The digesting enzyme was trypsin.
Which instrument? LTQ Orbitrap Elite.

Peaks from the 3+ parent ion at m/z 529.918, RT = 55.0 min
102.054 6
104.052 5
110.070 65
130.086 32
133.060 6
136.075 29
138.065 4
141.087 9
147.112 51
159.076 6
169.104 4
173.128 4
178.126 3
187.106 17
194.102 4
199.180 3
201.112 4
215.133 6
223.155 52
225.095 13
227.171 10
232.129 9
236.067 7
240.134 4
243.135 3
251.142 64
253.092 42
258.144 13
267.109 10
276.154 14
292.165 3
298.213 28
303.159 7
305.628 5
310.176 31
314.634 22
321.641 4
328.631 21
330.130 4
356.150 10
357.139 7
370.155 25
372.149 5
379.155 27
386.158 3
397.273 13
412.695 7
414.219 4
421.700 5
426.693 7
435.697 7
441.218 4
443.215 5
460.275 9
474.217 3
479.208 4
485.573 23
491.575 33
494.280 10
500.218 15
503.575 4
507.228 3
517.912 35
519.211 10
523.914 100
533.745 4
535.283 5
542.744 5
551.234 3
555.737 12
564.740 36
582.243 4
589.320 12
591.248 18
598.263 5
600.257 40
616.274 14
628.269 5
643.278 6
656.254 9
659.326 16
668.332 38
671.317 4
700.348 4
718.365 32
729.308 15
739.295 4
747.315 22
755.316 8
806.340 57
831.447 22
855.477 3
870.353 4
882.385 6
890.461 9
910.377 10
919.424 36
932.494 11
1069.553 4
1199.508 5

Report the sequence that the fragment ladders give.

Precursor m/z = 529.918, charge = 3+, neutral mass = 1586.732 Da.

y-ion series, C-terminus onward, starting at 19.018 (water plus a proton):
y1 147.112: +128.094 = K
y2 276.154: +129.042 = E
y4 460.275: +184.121 = a gap (could be A + L/I, in either order)
y5 589.320: +129.045 = E
y6 718.365: +129.045 = E
y7 831.447: +113.082 = L/I
y8 932.494: +101.047 = T
y9 1069.553: +137.059 = H
Remainder from the last y ion to MH+: 518.19 = unidentified residues

b series | from N-terminus | start H+ (1.007):
b2 253.092: +252.085 = a gap (could be D + H, in either order)
b 656.254: +403.162 = unidentified residues
b 1199.508: +543.254 = unidentified residues
Final b -> MH+ less water: 370.22 = unidentified residues

The complement of y 1069.553 lies 266.10 from b 253.092: a gap (could be E + H, in either order)
The complement of y 460.275 lies 71.04 from b 1199.508: A
The complement of y 276.154 lies 113.08 from b 1199.508: L/I

Combined: {252.085}{266.10}HTLEEALEK. These steps give only the mass of each gap. Any L could be I.

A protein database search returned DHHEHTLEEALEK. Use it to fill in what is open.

- DH: calculated 252.086, observed 252.085
- HE: calculated 266.102, observed 266.10
The whole peptide comes to 1586.732 Da, against 1586.732 measured.

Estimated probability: 99%
Fragment assignments:
- imm. E, 102.054
- imm. H, 110.070
- y1-NH3, 130.086
- y1, 147.112
- internal LE, 243.135
- b2, 253.092
- y2-H2O, 258.144
- internal HE, 267.109
- y2, 276.154
- b5^2, 328.631
- internal EEA, 330.130
- b6^2, 379.155
- b7-H2O^2, 426.693
- b7^2, 435.697
- internal LEEA, 443.215
- y4, 460.275
- y12^3, 491.575
- b8^2, 500.218
- precursor-H2O^3, 523.914
- y9^2, 535.283
- b9-H2O^2, 555.737
- b9^2, 564.740
- y5, 589.320
- b10-H2O^2, 591.248
- b10^2, 600.257
- b5, 656.254
- y11-H2O^2, 659.326
- y11^2, 668.332
- y6-H2O, 700.348
- y6, 718.365
- b6-H2O, 739.295
- y7, 831.447
- y8, 932.494
- y9, 1069.553
- b10, 1199.508
Probably co-isolated: HLYDSMYK, charge 2, m/z 528.74; its peaks: y2 310.176, y3 441.218, b5 616.274, y5 643.278, b6 747.315, y6 806.340, b7 910.377, y7 919.424